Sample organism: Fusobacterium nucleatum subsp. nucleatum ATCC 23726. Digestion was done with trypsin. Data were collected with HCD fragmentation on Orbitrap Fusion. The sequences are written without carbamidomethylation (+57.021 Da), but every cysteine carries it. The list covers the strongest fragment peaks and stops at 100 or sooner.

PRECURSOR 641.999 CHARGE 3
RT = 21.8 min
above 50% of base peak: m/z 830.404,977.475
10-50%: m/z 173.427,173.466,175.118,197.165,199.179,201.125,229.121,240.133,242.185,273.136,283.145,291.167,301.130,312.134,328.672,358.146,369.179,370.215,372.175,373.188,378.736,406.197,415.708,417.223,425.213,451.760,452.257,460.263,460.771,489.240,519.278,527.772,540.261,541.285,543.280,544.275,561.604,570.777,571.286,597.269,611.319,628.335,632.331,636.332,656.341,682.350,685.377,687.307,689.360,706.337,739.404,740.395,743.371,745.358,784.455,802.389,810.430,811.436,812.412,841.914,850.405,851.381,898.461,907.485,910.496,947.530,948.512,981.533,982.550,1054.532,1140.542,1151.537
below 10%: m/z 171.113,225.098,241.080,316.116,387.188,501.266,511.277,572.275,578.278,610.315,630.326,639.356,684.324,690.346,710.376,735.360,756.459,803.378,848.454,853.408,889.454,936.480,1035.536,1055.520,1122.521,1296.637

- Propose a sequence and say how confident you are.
  KIKEEGVYFSSHIDGSK (very high, 99%)

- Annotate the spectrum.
  830.404	y8
977.475	y9
1140.542	y10
743.371	y7
519.278	y5
406.197	y4
784.455	b7
656.341	y6
291.167	y3
947.530	b8
489.240	y9²⁺
841.914	y15²⁺
685.377	b6
328.672	y6²⁺
242.185	b2
570.777	y10²⁺
898.461	y16²⁺
312.134	int(SSH)
369.179	int(KEE-H2O)
415.708	y8²⁺
636.332	p-NH3³⁺
1296.637	y12
1122.521	y10-H2O
316.116	int(EEG)
501.266	y5-H2O
889.454	b16²⁺
387.188	int(KEE)

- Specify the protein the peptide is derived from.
  Queuine tRNA-ribosyltransferase (tgt, Q8RDN0), residues 107 to 123.

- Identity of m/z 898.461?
  That's y16²⁺ at m/z 898.461, in other words the last 16 residues (IKEEGVYFSSHIDGSK), charge 2+.

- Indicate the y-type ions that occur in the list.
  y3, y4, y5, y6, y7, y8, y9, y10, y12, y15 and y16.

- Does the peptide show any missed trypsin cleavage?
  The enzyme failed to cut after K1 and K3, giving a count of 2.